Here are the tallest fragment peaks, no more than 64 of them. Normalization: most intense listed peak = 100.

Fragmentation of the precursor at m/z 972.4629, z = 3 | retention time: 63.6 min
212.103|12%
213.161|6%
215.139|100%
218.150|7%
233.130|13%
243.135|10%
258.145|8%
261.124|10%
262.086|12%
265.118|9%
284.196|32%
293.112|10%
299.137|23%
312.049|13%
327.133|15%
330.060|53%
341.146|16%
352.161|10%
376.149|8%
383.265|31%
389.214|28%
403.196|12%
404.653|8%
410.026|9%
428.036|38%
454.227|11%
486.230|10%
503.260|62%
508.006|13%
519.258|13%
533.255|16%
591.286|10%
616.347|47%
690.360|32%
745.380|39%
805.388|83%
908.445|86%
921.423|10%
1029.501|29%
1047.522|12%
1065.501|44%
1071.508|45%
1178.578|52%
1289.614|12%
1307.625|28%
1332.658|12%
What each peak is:
212.103	internal-PN
215.139	a2
233.130	internal-PY-CO
243.135	b2
258.145	y2-NH3
261.124	internal-PY
262.086	internal-C(cam)T
265.118	internal-TY
293.112	internal-YE
299.137	internal-YY-CO
327.133	internal-YY
341.146	internal-PNE
352.161	internal-HVD
376.149	internal-DPY
389.214	y3
454.227	b4
486.230	y4-NH3
503.260	y4
591.286	internal-PNELH
616.347	y5
690.360	internal-PNELHV
745.380	y6
908.445	y7
1029.501	b9-H2O
1047.522	b9
1071.508	y8
1289.614	b11-H2O
1307.625	b11
Best candidate: EIPNELHVDPYLC(cam)TYYYEINNQK
Conf.: very likely, 90%
PTMs: carbamidomethylation on C13
Elemental formula: C132H191N31O42S
Calculated mass: 2914.3484 Da
Precursor mass error: +6.3 ppm
Intensity explained: 61%

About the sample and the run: Taxon: Klebsiella pneumoniae. Phosphoproteomics of bacteria using a phosphopeptide enrichment protocol designed to identify over 1000 phosphopeptides from a single bacterial sample, used to define serine/threonine phosphorylation motifs. The sample: extract: phosphopeptide enrichment. The peptides come from proteins digested with trypsin. Instrument: TripleTOF 5600.